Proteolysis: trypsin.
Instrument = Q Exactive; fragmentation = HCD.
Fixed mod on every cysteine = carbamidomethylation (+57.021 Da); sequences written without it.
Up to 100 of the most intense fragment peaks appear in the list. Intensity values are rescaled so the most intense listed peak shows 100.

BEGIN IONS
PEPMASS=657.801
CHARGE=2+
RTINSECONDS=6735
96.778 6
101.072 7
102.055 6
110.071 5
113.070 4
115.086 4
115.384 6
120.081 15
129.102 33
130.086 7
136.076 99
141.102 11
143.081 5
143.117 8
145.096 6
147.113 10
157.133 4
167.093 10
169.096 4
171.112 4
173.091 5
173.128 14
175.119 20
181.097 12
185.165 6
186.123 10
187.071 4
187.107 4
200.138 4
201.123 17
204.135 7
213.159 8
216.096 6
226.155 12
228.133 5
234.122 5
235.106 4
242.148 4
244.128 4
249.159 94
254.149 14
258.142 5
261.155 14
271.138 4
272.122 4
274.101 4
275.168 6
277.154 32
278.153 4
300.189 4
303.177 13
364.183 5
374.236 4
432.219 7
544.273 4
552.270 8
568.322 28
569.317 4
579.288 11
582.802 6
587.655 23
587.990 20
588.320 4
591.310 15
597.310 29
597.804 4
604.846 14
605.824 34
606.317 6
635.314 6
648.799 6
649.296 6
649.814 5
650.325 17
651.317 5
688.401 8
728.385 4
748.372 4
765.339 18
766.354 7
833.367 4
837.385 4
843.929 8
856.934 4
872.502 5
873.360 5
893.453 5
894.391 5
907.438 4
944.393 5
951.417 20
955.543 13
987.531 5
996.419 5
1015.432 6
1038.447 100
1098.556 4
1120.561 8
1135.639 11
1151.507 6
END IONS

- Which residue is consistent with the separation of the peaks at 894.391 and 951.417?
  The observed gap, 57.026, agrees with the residue mass of glycine (G), 57.021.

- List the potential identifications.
  1) YLSGEDAFEQR (very high, 99%)

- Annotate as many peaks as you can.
  101.07 Q immonium | 102.06 E immonium | 120.08 F immonium | 136.08 Y immonium | 173.13 internal-LS-CO | 175.12 y1 | 187.07 internal-GE | 201.12 internal-LS | 249.16 a2 | 258.14 internal-LSG | 274.10 internal-SGE | 277.15 b2 | 303.18 y2 | 364.18 b3 | 432.22 y3 | 579.29 y4 | 648.80 precursor-H2O^2 | 649.30 precursor-H2O^2 iso1 | 650.33 y5 | 894.39 y7 | 951.42 y8 | 1038.45 y9

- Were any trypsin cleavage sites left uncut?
  Zero.

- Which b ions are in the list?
  b2 and b3.